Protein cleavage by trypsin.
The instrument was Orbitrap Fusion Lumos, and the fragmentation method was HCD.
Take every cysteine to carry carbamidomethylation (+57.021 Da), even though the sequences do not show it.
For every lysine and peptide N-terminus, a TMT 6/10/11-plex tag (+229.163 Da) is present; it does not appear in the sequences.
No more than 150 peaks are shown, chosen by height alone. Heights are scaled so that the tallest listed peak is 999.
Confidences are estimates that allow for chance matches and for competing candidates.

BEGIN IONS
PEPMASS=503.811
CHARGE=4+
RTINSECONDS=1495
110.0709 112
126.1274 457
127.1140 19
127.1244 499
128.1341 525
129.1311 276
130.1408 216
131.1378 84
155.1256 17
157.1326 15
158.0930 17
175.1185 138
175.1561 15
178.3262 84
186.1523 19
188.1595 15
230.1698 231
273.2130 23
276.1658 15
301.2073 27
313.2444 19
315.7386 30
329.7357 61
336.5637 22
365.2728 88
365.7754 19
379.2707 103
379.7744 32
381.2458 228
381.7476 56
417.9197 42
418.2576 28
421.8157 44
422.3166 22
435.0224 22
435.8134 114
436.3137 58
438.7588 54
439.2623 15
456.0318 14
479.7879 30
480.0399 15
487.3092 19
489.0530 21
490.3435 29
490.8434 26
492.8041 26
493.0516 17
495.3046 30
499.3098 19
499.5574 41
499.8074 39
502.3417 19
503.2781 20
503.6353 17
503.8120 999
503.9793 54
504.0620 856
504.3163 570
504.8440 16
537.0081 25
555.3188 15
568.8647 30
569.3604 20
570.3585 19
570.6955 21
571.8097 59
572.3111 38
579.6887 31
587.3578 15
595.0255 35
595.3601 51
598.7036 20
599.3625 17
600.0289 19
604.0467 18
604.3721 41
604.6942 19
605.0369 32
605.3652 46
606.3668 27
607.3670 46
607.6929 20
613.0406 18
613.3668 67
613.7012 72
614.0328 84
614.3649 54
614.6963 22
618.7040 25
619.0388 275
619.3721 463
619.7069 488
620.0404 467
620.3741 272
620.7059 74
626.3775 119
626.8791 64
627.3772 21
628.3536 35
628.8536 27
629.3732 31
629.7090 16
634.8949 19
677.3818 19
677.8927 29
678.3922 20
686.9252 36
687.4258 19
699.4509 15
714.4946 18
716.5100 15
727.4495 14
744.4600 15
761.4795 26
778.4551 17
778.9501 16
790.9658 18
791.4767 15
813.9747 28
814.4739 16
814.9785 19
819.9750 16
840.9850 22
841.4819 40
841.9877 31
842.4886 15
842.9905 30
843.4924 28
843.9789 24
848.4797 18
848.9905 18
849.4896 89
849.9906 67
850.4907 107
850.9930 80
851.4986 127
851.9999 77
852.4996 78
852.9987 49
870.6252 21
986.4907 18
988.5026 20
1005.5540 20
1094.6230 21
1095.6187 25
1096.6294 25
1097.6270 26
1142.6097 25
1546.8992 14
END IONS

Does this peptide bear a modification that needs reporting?
None.

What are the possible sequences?
1) AKVLHEDKQTR | 99%

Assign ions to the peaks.
  503.81 prec++++
  504.06 prec++++ isotope
  504.32 prec++++ 2nd isotope
  128.13 tag reporter
  127.12 tag reporter
  126.13 tag reporter
  129.13 tag reporter
  230.17 tag ion
  381.25 y4++
  130.14 tag reporter
  175.12 y1
  626.38 b7++
  435.81 b4++
  110.07 imm. H
  379.27 b3++
  614.03 b10+++ 2nd isotope
  131.14 tag reporter
  613.70 b10+++ isotope
  613.37 b10+++
  626.88 b7++ isotope
  329.74 b2++
  571.81 y7++
  436.31 b4++ isotope
  381.75 y4++ isotope
  438.76 y5++
  614.36 b10+++ 3rd isotope
  417.92 b7+++
  499.56 prec-NH3++++
  499.81 prec-NH3++++ isotope
  572.31 y7++ isotope
  628.35 y8++
  379.77 b3++ isotope
  579.69 b9+++
  568.86 b6++
  677.89 y9++
  418.26 b7+++ isotope
  301.21 b1
  628.85 y8++ isotope
  761.48 y4
  1142.61 y7
  537.01 b8+++
  273.21 a1
  336.56 b5+++
  627.38 b7++ 2nd isotope
  870.63 b4
  678.39 y9++ isotope
  1005.55 y6
  499.31 prec-H2O++++
  158.09 y1-NH3
  439.26 y5++ isotope
  276.17 y2
  744.46 y4-NH3

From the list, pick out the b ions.
b1, b2, b3, b4, b5, b6, b7, b8, b9 and b10.